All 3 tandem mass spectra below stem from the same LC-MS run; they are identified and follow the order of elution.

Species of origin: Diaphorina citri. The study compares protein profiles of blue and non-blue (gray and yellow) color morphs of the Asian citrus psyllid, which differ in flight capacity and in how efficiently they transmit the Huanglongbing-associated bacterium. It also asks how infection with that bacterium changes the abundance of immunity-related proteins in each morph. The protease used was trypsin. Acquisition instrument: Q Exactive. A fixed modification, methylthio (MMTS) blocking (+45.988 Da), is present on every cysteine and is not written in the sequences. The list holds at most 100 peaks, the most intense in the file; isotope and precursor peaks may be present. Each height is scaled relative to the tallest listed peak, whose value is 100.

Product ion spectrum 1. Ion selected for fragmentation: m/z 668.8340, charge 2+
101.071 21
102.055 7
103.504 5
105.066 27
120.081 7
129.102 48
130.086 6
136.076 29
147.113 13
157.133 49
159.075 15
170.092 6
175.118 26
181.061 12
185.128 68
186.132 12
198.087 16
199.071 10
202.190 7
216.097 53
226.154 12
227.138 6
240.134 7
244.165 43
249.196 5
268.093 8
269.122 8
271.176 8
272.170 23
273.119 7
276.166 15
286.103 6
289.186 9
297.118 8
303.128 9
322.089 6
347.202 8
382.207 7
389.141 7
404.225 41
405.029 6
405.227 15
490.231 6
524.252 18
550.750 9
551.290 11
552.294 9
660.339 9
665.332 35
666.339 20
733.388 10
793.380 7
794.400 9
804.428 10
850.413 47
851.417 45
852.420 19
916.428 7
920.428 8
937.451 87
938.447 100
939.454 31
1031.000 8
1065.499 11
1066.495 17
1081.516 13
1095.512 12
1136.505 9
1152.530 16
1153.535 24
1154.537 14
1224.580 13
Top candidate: LASQSGQNFGATR [secure, 99%]
Monoisotopic mass: 1335.6531 Da
Matched peaks: Q immonium (101.071) | F immonium (120.081) | a2 (157.133) | internal AS (159.075) | y1 (175.118) | b2 (185.128) | b2+i (186.132) | internal SQ-H2O (198.087) | internal SQ (216.097) | a3 (244.165) | internal QSG (273.119) | y2 (276.166) | internal SQS (303.128) | y3 (347.202) | b4-H2O (382.207) | y4 (404.225) | y4+i (405.227) | y10-H2O^2 (524.252) | y5 (551.290) | y6 (665.332) | y6+i (666.339) | y7 (793.380) | y8 (850.413) | y8+i (851.417) | y8+2i (852.420) | y9-NH3 (920.428) | y9 (937.451) | y9+i (938.447) | y9+2i (939.454) | y10 (1065.499) | y11 (1152.530)

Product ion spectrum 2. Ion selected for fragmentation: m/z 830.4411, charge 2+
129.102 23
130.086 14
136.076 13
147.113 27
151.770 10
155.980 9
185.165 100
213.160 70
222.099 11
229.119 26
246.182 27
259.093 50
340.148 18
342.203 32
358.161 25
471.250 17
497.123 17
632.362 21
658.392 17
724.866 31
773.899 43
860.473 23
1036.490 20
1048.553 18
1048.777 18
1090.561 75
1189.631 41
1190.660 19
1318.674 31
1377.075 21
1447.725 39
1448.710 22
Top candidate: IVEEVTEEVKEEVK [secure, 99%]
Monoisotopic mass: 1658.8614 Da
Matched peaks: y1-H2O (129.102) | y1-NH3 (130.086) | y1 (147.113) | a2 (185.165) | b2 (213.160) | internal VE (229.119) | y2 (246.182) | internal EE (259.093) | internal VEE-H2O (340.148) | b3 (342.203) | internal VEE (358.161) | b4 (471.250) | y5 (632.362) | y13^2 (773.899) | y7 (860.473) | y9 (1090.561) | y10 (1189.631) | y11 (1318.674) | y12 (1447.725)

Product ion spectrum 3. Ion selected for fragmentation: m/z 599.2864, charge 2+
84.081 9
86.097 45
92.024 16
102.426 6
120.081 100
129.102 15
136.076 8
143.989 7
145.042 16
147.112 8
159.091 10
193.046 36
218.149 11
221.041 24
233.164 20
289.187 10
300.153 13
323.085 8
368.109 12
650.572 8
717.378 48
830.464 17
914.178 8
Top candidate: CAFIDAIEAAK [secure, 99%]
Monoisotopic mass: 1196.5570 Da
Matched peaks: K-NH3 immonium (84.081) | L/I immonium (86.097) | F immonium (120.081) | y1-H2O (129.102) | y1 (147.112) | a2 (193.046) | y2 (218.149) | b2 (221.041) | y3 (289.187) | internal IDA (300.153) | b3 (368.109) | y7 (717.378) | y8 (830.464)